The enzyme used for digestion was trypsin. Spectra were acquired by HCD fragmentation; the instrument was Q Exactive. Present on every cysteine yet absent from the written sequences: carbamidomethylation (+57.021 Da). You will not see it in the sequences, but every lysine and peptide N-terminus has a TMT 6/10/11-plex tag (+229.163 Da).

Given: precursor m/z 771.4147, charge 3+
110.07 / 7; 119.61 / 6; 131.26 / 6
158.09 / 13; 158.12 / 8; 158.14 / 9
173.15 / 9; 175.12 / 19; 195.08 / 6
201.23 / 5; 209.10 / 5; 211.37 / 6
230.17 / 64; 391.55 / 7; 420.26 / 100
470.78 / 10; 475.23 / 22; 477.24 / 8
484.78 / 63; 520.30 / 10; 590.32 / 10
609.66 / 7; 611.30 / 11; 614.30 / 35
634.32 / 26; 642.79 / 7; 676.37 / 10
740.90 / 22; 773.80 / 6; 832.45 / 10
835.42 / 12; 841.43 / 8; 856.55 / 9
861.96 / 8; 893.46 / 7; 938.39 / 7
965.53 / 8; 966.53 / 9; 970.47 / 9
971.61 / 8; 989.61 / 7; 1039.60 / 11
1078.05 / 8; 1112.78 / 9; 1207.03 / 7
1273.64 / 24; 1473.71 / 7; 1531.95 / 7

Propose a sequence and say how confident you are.
HKDEAPSQELELQSSR
Certainty: 99%
Alternative assignments: none close

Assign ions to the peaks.
| m/z | ion |
|---|---|
| 110.07 | immonium H |
| 158.09 | y1-NH3 |
| 175.12 | y1 |
| 230.17 | tag ion |
| 420.26 | b3(2+) |
| 477.24 | y4 |
| 484.78 | b4(2+) |
| 520.30 | b5(2+) |
| 590.32 | y5 |
| 676.37 | b8(2+) |
| 740.90 | b9(2+) |
| 832.45 | y7 |
| 861.96 | b11(2+) |
| 1039.60 | b5 |
| 1273.64 | y11 |
| 1473.71 | y13 |

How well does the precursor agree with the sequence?
Calc. m/z 771.4131, error +2.1 ppm.

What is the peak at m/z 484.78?
m/z 484.78 = b4(2+); the first 4 residues (HKDE), charge 2+.

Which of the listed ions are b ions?
b3, b4, b5, b8, b9 and b11.

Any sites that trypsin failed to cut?
Yes: after K2 (1 in all).